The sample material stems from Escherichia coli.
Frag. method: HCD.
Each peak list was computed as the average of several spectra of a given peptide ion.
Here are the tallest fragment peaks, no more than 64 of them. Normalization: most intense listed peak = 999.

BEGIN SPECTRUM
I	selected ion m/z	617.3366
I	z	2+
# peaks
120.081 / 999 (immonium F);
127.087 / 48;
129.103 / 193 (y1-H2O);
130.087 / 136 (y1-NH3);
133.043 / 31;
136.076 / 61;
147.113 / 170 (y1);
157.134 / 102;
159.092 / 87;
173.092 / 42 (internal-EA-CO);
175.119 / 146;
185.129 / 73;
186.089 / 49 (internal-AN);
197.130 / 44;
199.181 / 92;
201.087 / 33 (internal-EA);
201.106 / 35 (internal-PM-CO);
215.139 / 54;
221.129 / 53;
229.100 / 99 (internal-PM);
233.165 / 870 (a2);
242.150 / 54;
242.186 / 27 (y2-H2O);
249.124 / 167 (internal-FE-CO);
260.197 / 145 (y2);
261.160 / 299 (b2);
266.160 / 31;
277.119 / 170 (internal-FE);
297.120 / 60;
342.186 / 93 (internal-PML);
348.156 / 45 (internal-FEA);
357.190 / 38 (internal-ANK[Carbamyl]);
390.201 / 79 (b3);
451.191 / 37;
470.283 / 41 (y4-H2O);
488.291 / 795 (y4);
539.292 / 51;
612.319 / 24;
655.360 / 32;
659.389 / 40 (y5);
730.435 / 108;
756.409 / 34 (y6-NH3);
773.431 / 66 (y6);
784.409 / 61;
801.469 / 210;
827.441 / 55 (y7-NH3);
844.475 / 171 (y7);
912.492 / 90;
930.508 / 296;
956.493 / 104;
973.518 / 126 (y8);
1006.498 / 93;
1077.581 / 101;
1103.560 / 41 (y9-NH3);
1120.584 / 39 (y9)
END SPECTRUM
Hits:
1. IFEANK[Carbamyl]PMLK (99%)
Modified residues: carbamylation on K6; Calculated mass: 1232.6587 Da; Share of listed intensity explained: 70%; Bond coverage: 8 of 9; Taxon: Escherichia coli